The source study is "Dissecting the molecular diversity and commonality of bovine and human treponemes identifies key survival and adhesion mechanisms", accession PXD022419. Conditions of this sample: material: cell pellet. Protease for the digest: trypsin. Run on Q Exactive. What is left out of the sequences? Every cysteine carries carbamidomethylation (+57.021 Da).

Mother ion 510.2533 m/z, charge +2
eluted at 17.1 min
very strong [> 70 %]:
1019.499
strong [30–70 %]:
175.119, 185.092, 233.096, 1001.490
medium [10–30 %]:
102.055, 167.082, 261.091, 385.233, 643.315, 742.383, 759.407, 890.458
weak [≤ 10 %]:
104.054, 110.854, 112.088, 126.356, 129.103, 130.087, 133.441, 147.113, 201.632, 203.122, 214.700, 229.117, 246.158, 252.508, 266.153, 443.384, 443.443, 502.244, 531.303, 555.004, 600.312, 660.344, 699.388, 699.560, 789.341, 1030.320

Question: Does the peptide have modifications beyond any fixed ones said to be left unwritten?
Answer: Negative.

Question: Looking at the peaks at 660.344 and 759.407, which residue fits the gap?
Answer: The residue mass of valine (V) is 99.068, which matches the gap of 99.063.

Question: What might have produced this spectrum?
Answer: EMVEEARR, firm

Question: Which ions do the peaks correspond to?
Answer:
| m/z | ion |
|---|---|
| 175.119 | y1 |
| 531.303 | y4 |
| 266.153 | y4²⁺ |
| 660.344 | y5 |
| 759.407 | y6 |
| 890.458 | y7 |
| 261.091 | b2 |
| 385.233 | y3-NH3 |
| 643.315 | y5-NH3 |
| 742.383 | y6-NH3 |
| 102.055 | a1 |
| 233.096 | a2 |
| 1019.499 | precursor |
| 229.117 | int. VE |
| 104.054 | Imm-M |
| 112.088 | Imm-R-NH3 |

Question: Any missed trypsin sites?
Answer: Count: 1. Location: after R7.

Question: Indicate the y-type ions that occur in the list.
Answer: y1, y4, y5, y6 and y7.

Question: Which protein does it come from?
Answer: Histidinol-phosphatase (FUT82_11690, A0A0B7GW58, Treponema phagedenis), residues 62 to 69.

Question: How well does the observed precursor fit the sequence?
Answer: Calc. m/z 510.2506, error +5.4 ppm.